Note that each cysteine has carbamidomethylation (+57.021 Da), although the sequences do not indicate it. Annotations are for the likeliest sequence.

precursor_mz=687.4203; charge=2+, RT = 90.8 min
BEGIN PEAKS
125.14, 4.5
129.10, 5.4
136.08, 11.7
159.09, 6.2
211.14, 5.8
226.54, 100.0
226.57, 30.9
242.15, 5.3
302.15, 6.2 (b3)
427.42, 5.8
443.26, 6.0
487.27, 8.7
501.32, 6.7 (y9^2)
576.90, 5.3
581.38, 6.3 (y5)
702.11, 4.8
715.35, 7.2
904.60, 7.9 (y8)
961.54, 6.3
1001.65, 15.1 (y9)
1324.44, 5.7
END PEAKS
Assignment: MGLAPPLIPLVPR
Confidence: highly likely
PTMs: none | Molecular formula: C65H112N16O14S | Precursor error: -0.3 ppm | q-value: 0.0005 | Neutral mass: 1372.826 Da | Residues the ladder does not order: M1-L3, P6-I8, P9-R13

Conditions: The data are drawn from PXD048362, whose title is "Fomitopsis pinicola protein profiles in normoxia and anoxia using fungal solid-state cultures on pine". The sample derives from Fomitopsis pinicola. Enzyme used for proteolysis: trypsin. MS/MS acquired on Orbitrap Exploris 480.